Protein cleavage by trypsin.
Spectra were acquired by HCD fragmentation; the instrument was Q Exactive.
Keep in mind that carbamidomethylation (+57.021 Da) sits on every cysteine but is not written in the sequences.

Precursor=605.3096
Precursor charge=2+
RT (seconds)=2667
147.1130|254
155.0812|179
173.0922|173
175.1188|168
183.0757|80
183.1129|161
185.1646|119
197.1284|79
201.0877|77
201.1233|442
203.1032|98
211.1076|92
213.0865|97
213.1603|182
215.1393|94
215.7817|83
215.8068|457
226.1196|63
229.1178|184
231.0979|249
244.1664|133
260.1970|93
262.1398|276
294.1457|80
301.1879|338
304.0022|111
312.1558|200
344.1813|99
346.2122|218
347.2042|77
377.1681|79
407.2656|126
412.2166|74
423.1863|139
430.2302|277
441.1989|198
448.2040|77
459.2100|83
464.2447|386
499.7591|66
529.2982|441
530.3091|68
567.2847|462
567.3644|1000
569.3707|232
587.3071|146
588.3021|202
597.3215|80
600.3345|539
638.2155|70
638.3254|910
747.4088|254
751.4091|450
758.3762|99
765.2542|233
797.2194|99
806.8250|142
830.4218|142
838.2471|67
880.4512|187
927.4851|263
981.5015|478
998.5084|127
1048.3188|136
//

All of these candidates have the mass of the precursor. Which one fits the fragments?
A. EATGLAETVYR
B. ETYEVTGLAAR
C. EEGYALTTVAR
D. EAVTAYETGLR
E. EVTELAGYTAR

Choice E, EVTELAGYTAR. Per candidate, the matched b and y ions number 2 for A, 2 for B, 1 for C, 2 for D and 9 for E.

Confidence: firm, 99%
Fragment matches:
m/z 175.12: y1+ +R
m/z 347.20: y3+ +TA
m/z 567.28: y5+ +GY
m/z 638.33: y6+ +A
m/z 751.41: y7+ +L
m/z 880.45: y8+ +E
m/z 981.50: y9+ +T
m/z 229.12: b2+ +EV
m/z 459.21: b4+ +TE
m/z 211.11: b2-H2O+
m/z 312.16: b3-H2O+
m/z 441.20: b4-H2O+
m/z 201.12: a2+
m/z 344.18: internal TEL